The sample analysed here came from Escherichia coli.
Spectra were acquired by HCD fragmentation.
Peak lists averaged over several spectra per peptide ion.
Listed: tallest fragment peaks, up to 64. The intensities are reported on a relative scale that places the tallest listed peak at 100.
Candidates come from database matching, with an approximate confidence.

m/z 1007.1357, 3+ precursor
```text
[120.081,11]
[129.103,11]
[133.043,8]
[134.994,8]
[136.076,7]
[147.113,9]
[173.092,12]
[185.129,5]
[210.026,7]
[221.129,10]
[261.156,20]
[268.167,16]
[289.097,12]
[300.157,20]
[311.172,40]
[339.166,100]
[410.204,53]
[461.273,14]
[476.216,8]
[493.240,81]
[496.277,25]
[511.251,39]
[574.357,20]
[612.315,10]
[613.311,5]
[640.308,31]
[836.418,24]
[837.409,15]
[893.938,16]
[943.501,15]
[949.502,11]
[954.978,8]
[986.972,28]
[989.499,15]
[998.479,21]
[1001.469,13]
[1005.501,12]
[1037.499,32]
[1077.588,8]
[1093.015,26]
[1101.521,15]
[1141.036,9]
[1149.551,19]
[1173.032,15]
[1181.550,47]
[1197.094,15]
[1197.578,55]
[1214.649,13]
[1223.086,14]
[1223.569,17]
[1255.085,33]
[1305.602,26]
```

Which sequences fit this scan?
Q[Gln->pyro-Glu]NLATFC[Carbamidomethyl]QTWDDENVHKLM[Oxidation]DLSINK (almost certain)

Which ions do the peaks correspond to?
ion	m/z
immonium F	120.08
y1-H2O	129.10
immonium C(cam)	133.04
y1	147.11
internal AT	173.09
internal LA	185.13
y2	261.16
internal C[Carbamidomethyl]Q	289.10
a3	311.17
b3	339.17
b4	410.20
y4	461.27
b5-H2O	493.24
b5	511.25
y5	574.36
b6-H2O	640.31
y7	836.42
y7 isotope	837.41
y15++	893.94
y8	949.50
y16-CH4SO++	954.98
y16++	986.97
parent-NH3+++	1001.47
y17-CH4SO++	1005.50
y17++	1037.50
y9	1077.59
y18-NH3++	1093.02
y18++	1101.52
y19-CH4SO++	1149.55
y19-NH3++	1173.03
y19++	1181.55
y10	1214.65
y20-CH4SO++	1223.09
y20-CH4SO++ isotope	1223.57
y20++	1255.09
y21++	1305.60

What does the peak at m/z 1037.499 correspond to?
You are looking at y17++ at m/z 1037.499, which corresponds to the last 17 residues (TWDDENVHKLMDLSINK), charge 2+.

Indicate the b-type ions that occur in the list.
b3, b4 and b5.